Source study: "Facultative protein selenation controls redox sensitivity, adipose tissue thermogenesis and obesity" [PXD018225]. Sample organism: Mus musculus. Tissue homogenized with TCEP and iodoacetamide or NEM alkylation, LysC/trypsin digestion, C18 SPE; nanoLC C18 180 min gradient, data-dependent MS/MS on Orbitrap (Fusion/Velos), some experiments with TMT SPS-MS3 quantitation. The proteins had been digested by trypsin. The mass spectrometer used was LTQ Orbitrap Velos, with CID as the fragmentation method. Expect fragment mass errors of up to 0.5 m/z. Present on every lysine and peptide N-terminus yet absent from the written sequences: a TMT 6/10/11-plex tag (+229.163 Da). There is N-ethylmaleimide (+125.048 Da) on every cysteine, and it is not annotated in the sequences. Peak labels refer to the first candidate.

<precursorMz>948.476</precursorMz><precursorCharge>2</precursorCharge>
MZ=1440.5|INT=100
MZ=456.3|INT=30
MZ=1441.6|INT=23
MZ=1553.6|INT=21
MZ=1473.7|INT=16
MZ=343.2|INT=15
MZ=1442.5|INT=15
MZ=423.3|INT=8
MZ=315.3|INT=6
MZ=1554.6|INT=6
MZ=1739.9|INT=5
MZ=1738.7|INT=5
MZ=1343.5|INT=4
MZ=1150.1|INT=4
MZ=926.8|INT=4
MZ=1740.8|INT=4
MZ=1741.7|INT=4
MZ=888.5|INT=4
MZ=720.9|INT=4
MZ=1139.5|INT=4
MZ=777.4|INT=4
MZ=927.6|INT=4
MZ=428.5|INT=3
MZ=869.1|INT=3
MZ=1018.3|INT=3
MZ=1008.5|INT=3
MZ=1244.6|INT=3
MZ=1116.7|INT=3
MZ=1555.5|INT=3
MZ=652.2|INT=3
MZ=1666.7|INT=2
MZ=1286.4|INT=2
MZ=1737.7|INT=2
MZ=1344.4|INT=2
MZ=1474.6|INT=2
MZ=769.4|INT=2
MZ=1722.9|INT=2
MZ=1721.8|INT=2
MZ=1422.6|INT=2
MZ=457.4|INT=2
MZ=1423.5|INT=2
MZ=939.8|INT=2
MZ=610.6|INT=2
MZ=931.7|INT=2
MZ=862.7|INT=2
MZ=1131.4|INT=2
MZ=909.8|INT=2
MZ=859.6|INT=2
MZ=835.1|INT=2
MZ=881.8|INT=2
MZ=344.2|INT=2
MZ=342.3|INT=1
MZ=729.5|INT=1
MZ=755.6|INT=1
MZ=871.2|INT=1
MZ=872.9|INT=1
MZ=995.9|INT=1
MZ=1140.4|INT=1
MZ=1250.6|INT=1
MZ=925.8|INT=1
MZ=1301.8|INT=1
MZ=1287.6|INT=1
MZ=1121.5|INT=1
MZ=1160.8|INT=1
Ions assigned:
y3 423.3
y6 652.2
y8 1008.5
y9 1139.5
y10 1286.4
y11 1343.5
y12 1440.5
y12²⁺ 720.9
y13 1553.6
y13²⁺ 777.4
b1 343.2
b2 456.3
b6 888.5
b7 1116.7
b8 1244.6
b11 1473.7
b13 1721.8
y12-H2O 1422.6
a1 315.3
b2 isotope 457.4
y9 isotope 1140.4
y10 isotope 1287.6
y11 isotope 1344.4
y12 isotope 1441.6
b11 isotope 1474.6
y13 isotope 1554.6
b13 isotope 1722.9
Best match: IIPGFMCQGGDFTR
Match probability: 99%
Modified residues: only the fixed ones
Matched intensity: 73%
Cleavages seen: 10 of 13
Source protein: Peptidyl-prolyl cis-trans isomerase A (Ppia, P17742)
Observed mass: 1894.937 Da
Residues the ladder does not order: G9-D11, F12-T13